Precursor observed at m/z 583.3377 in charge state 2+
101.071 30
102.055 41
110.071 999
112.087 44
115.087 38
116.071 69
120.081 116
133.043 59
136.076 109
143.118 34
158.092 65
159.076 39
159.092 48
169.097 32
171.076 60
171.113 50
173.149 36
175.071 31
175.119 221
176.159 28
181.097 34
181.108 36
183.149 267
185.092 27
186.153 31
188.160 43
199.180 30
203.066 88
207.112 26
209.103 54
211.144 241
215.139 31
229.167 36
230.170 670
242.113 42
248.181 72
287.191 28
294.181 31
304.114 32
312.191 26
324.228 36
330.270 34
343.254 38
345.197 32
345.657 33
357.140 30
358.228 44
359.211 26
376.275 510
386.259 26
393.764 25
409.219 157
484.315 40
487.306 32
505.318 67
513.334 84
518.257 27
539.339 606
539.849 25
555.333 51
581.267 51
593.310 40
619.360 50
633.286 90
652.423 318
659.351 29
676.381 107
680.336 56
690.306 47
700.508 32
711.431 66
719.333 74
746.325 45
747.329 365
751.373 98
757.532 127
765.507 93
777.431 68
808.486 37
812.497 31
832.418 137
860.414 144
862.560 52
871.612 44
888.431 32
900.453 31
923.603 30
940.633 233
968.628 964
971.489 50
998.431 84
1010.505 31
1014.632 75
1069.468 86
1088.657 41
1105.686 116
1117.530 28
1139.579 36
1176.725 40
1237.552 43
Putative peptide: SDTPLIYK(tmt)
ID confidence: near certain
Other possibilities: none
Modified residues: a TMT 6/10/11-plex tag on K8; Chemical formula: C51[13C]4H89N10[15N]O16; Calculated monoisotopic mass: 1164.6593 Da; Precursor mass error: +1.3 ppm; Matched intensity: 25%; Backbone bonds with an ion: 6 of 7; Order not fixed by the main ion series: S1-D2
Fragment assignments:
y1+	376.28
y2+	539.34
y3+	652.42
y4+	765.51
y5+	862.56
b2+	203.07
b3+	304.11
a2+	175.07
immonium Y	136.08
intact tag	230.17

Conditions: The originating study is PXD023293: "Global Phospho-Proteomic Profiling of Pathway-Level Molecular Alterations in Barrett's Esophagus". The sample is from Homo sapiens. Recorded for this sample: material: esophageal biopsy; multiplexed: Barrett's esophagus, paired adjacent normal and non-Barrett's control biopsies. Proteins were digested with trypsin. What were the spectra measured on? Q Exactive HF-X. Where isotope peaks gave a fragment's charge, it was converted to its singly charged m/z.